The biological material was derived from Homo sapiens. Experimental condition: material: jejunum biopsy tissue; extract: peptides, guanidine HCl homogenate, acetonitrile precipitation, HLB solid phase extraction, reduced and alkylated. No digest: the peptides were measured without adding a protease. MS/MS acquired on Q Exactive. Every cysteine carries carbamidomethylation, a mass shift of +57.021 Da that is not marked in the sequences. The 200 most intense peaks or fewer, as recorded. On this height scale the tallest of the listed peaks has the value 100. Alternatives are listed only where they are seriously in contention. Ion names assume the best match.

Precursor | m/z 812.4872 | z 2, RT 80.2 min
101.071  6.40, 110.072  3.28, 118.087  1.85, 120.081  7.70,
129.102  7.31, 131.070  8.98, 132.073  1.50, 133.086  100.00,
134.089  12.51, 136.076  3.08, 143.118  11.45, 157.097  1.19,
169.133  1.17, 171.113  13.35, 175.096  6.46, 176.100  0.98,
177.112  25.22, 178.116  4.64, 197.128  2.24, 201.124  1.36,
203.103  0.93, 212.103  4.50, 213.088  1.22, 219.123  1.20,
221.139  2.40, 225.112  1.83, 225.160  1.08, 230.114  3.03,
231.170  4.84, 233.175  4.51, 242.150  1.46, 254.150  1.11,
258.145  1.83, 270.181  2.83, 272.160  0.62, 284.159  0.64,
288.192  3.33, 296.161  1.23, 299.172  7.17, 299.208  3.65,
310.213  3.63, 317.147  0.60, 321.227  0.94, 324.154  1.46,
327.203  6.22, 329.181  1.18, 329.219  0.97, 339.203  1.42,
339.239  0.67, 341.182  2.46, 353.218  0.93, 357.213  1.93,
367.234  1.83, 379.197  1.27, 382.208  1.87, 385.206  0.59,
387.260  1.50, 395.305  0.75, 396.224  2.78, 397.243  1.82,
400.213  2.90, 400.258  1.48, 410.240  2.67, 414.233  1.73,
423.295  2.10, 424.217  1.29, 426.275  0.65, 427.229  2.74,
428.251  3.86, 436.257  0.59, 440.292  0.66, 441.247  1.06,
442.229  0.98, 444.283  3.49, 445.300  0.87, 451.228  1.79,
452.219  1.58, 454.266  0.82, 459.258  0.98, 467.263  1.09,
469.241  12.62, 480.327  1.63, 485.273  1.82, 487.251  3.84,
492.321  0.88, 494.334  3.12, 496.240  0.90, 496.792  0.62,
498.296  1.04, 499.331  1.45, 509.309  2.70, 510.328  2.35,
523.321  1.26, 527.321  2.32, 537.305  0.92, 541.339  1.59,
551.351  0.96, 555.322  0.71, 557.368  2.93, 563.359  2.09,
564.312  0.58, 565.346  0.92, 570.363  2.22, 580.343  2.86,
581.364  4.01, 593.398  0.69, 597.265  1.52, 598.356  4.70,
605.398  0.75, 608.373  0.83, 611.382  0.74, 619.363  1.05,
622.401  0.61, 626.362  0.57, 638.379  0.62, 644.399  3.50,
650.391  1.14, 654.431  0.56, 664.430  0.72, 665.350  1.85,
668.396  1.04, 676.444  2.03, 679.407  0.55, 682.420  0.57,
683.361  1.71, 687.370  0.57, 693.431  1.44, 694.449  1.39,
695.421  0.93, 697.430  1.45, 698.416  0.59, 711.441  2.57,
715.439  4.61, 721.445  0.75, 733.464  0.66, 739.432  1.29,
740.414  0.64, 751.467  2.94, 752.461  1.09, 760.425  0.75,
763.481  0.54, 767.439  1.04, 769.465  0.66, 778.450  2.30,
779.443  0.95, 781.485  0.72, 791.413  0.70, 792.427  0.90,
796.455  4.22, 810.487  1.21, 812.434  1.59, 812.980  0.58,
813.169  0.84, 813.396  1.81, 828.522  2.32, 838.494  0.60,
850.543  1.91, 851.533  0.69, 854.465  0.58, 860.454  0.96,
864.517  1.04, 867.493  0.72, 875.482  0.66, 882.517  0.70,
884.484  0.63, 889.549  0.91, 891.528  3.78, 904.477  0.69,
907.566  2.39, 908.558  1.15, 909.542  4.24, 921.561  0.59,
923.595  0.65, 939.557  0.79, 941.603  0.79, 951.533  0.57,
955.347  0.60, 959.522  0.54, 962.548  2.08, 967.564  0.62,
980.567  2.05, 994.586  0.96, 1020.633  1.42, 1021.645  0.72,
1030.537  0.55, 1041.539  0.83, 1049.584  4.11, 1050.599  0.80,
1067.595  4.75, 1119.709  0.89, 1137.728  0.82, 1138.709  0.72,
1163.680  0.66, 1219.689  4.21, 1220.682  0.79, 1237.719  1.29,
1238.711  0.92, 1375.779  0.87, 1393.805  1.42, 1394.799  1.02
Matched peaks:
- y1 +V, 118.087
- y2 +L, 231.170
- y3 +G, 288.192
- y4 +V, 387.260
- y5 +G, 444.283
- y6 +L, 557.368
- y7 +S, 644.399
- y8 +A, 715.439
- y9 +L, 828.522
- y10 +L, 941.603
- y12 +PV, 1137.728
- b2 +GI, 171.113
- b3 +Q, 299.172
- b5 +TS, 487.251
- b8 +PVL, 796.455
- b9 +L, 909.542
- b10 +A, 980.567
- b13 +SLG, 1237.719
- b15 +VG, 1393.805
- y3-18, 270.181
- y8-18, 697.430
- y10-18, 923.595
- y12-18, 1119.709
- b4-18, 382.208
- b5-18, 469.241
- b8-18, 778.450
- b9-18, 891.528
- b12-17, 1163.680
- b15-18, 1375.779
- a2, 143.118
- a5, 459.258
- internal LAS-18, 254.150
- internal SLG, 258.145
- internal LAS, 272.160
- internal SPV, 284.159
- internal PVL, 310.213
- internal QTS, 317.147
- internal LGVG, 327.203
- internal ASLG, 329.181
- internal SLGV, 357.213
- internal TSPV, 385.206
- internal SPVL, 397.243
- internal PVLL, 423.295
- internal PVLLA, 494.334
- internal PVLLAS, 581.364
- imm(Q), 101.071
- b15 13C, 1394.799
Call: GIQTSPVLLASLGVGLV
Probability: 0.99
PTMs: none | Monoisotopic mass: 1622.9607 Da | Precursor mass error: -0.5 ppm | Source protein: NADH-cytochrome b5 reductase 1 (CYB5R1, Q9UHQ9) | Protein's organism: Homo sapiens | Residues whose order the peaks leave open: G1-I2, T4-S5, P6-V7